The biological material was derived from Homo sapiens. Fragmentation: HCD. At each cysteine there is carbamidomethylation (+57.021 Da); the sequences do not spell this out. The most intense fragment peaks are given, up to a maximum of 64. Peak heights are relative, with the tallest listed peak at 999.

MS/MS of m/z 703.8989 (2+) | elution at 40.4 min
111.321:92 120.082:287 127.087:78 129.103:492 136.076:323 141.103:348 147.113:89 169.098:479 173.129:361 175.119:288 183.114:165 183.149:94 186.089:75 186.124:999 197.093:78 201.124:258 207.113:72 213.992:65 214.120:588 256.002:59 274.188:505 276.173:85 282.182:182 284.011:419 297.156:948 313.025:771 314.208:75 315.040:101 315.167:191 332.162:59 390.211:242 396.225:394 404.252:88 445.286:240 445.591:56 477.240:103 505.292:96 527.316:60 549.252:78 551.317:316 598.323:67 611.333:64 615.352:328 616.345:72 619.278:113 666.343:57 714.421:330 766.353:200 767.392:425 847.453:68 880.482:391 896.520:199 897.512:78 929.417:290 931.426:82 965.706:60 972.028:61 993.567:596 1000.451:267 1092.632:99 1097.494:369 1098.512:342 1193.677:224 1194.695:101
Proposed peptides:
  NVTVIITDFKEK (0.99)
Modifications: none
Theoretical neutral mass: 1405.7817 Da
Bonds covered: 9 of 11
Protein: RING1 and YY1-binding protein (RYBP, Q8N488)
Taxon: Homo sapiens
Observed mass: 1405.783 Da
Explained peaks:
F immonium	120.08
y1-18	129.10
y1	147.11
a2	186.12
b2-17	197.09
b2	214.12
b3-18	297.16
int. TVI	314.21
b3	315.17
b4-18	396.23
y3	404.25
b5	527.32
y4	551.32
y5	666.34
y6	767.39
y7	880.48
y8	993.57
y9	1092.63
y10	1193.68